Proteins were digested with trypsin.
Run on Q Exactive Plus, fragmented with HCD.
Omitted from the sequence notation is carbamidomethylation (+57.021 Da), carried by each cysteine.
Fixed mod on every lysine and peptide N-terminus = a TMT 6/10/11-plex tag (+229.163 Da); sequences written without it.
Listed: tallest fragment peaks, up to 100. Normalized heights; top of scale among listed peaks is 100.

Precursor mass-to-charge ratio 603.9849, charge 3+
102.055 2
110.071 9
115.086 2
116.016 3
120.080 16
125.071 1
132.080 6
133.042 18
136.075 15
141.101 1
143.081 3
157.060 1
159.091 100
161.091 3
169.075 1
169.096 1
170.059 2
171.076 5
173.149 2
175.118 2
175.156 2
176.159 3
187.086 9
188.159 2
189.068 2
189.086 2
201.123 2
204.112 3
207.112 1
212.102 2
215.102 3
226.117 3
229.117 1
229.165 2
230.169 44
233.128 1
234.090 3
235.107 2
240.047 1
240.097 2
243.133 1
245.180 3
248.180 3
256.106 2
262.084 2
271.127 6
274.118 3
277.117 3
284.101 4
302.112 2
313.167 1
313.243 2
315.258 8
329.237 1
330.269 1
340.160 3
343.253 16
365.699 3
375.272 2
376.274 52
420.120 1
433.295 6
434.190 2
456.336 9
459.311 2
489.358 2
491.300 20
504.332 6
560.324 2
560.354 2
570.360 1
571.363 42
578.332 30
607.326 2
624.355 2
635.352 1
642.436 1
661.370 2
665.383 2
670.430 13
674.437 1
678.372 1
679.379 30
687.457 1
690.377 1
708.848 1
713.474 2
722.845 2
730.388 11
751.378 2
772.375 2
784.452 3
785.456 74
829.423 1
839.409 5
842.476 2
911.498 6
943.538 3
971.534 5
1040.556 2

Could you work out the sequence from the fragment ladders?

At charge 3+, a precursor m/z of 603.9849 gives a neutral mass of 1808.933 Da.

y series from the C-terminal end, starting value H2O + H+ (19.018):
y1 376.274: +357.256 = K(+229.16)
y2 491.300: +115.026 = D
y3 578.332: +87.032 = S
y4 679.379: +101.047 = T
y5 839.409: +160.030 = C(+57.02)
The whole peptide (MH+) lies 970.53 above the last y ion, matching an unread stretch

b ions: N-terminus first, starting mass one proton (1.007):
b1 343.253: +342.246 = L/I with the terminal +229.16
b2 456.336: +113.083 = L/I
b3 571.363: +115.027 = D
b4 670.430: +99.067 = V
b5 785.456: +115.026 = D
b6 971.534: +186.078 = W

The peptide that matches is ILDVDWCTSDK, with a calculated mass of 1808.938 Da. Caveat: nothing in these steps tells L from I.

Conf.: 0.99
Fragment ions:
159.091 → immonium W
785.456 → b5
376.274 → y1
230.169 → whole tag
571.363 → b3
679.379 → y4
578.332 → y3
491.300 → y2
133.042 → immonium C(cam)
343.253 → b1
670.430 → b4
456.336 → b2
315.258 → a1
839.409 → y5
171.076 → int. TS-H2O
971.534 → b6
274.118 → int. DW-CO
161.091 → int. TS-CO
234.090 → int. CT-CO
215.102 → int. DV
943.538 → a6
560.324 → y3-H2O
661.370 → y4-H2O
302.112 → int. DW
262.084 → int. CT
201.123 → int. LD-CO
189.086 → int. TS
642.436 → a4
229.117 → int. LD